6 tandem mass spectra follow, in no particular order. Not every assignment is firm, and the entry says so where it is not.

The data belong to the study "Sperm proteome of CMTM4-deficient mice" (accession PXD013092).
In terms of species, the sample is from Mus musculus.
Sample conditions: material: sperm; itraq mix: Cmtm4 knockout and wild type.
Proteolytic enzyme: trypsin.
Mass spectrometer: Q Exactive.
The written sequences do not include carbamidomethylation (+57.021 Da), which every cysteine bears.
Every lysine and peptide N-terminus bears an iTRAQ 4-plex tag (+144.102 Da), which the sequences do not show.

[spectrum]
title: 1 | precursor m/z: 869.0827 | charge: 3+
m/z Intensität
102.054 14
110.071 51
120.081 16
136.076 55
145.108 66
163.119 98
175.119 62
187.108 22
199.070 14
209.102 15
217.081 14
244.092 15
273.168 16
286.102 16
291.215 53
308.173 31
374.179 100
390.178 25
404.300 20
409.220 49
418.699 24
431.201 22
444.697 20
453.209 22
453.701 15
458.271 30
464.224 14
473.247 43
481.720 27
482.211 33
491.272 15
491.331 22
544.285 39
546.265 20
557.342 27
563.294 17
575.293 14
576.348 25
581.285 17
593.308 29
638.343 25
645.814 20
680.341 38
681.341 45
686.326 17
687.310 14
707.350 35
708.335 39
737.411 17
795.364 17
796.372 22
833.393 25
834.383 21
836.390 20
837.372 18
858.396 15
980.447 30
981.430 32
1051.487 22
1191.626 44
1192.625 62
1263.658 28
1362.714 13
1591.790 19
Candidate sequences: unknown

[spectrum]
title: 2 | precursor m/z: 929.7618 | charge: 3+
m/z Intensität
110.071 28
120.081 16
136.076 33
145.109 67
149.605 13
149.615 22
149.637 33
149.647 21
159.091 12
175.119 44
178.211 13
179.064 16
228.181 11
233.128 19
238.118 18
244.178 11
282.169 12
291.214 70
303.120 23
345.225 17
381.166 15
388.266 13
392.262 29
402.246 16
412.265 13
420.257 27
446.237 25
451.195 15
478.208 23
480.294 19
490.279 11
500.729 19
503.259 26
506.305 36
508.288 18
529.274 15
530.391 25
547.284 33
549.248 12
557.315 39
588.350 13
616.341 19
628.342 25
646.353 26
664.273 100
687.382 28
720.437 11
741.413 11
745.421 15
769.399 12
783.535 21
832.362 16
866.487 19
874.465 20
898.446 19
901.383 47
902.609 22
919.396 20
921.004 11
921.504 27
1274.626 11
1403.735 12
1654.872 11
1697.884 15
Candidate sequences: no confident match

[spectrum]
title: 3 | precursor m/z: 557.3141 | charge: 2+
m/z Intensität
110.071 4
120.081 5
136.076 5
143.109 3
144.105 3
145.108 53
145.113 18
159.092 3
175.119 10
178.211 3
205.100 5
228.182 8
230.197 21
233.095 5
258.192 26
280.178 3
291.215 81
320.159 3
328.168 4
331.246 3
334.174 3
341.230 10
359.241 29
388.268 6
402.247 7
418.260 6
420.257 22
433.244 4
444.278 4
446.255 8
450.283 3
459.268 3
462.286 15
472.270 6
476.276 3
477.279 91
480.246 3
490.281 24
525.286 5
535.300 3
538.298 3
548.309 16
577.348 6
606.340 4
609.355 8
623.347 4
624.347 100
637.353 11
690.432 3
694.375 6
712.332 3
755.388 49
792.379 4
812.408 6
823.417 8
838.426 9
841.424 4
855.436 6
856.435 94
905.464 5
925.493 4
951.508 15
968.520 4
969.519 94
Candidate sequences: no confident match

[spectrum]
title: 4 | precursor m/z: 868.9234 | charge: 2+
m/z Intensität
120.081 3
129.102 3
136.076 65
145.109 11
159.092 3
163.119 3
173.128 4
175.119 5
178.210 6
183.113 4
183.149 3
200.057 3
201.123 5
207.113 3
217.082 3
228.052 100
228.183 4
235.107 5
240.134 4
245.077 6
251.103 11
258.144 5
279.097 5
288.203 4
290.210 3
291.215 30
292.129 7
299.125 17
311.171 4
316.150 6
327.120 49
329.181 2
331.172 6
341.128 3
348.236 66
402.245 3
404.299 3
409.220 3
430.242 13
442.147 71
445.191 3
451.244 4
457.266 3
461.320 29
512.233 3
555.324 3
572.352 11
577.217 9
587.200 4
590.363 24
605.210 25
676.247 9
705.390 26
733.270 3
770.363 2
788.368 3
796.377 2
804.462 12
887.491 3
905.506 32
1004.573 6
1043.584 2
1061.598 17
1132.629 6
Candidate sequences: unassigned

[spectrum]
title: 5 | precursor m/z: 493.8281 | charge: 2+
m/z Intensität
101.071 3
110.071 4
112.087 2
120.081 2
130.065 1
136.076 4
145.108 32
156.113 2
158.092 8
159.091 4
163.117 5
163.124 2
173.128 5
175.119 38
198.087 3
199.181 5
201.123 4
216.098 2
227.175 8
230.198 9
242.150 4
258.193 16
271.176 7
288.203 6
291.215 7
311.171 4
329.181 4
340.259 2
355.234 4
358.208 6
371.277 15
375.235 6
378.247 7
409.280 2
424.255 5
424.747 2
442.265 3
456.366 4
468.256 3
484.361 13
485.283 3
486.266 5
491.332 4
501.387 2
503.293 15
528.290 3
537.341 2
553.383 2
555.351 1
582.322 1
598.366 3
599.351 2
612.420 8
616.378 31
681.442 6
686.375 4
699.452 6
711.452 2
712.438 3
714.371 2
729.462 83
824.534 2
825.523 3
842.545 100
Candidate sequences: {"ILLQSIR": "strong, 95%"}
Peak labels:
101.071 → Q immonium
112.087 → R-NH3 immonium
145.108 → intact tag
158.092 → y1-NH3
173.128 → int(SI-CO)
175.119 → y1
198.087 → int(QS-H2O)
199.181 → int(LL-CO)
201.123 → int(SI)
216.098 → int(QS)
227.175 → int(LL)
230.198 → a1
242.150 → int(LQ)
258.193 → b1
271.176 → y2-NH3
288.203 → y2
311.171 → int(LQS-H2O)
329.181 → int(LQS)
355.234 → int(LLQ)
358.208 → y3-NH3
371.277 → b2
375.235 → y3
442.265 → int(LLQS)
456.366 → a3
484.361 → b3
485.283 → y4-H2O
486.266 → y4-NH3
503.293 → y4
598.366 → y5-H2O
599.351 → y5-NH3
612.420 → b4
616.378 → y5
681.442 → b5-H2O
699.452 → b5
711.452 → y6-H2O
712.438 → y6-NH3
729.462 → y6

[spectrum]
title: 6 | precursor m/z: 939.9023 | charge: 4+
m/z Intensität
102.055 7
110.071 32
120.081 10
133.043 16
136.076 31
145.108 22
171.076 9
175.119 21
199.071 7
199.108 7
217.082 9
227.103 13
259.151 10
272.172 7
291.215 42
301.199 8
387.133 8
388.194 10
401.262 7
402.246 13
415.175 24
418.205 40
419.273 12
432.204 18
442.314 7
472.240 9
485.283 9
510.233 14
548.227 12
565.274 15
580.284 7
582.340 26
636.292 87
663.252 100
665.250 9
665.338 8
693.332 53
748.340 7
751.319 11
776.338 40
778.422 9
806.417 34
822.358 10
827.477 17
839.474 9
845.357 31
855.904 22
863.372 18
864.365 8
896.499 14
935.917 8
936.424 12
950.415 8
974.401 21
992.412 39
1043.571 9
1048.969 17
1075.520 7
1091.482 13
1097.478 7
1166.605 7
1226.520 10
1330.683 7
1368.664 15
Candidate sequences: no peptide assigned